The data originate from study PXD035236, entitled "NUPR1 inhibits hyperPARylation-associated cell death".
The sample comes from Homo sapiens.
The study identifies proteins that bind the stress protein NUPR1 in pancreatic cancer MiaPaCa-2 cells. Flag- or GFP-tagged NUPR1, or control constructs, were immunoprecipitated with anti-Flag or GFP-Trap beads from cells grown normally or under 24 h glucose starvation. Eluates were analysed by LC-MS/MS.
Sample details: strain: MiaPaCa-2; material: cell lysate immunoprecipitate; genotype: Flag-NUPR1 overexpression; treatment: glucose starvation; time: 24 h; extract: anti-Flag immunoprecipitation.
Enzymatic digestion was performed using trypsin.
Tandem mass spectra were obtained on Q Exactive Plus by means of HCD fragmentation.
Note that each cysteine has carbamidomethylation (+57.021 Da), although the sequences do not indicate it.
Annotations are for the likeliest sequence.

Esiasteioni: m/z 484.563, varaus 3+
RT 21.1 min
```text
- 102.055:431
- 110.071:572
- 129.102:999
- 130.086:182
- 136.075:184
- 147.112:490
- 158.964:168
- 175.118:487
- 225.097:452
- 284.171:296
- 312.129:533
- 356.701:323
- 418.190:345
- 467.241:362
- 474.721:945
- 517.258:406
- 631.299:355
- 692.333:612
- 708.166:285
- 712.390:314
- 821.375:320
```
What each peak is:
- y1, 147.112
- y2, 284.171
- y6, 692.333
- y7, 821.375
- b4, 418.190
- b5, 517.258
- b6, 631.299
- y1-H2O, 129.102
- y1-NH3, 130.086
- imm E, 102.055
- imm H, 110.071
- imm Y, 136.075
Peptide call: KN[Deamidated]SSVNEGSTYHK [probable]; alternatively KNSSVN[Deamidated]EGSTYHK [unlikely]
Same sequence; the site is what is uncertain.
Chemical formula: C60H94N18O24 | Bond coverage: 6 of 12 | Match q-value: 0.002 | Protein: Protein phosphatase 1 regulatory subunit 12A (PPP1R12A, O14974) | Position in protein: 539-551 | Species: Homo sapiens | Observed mass: 1450.667 Da | Residues the ladder does not order: K1-S4, G8-Y11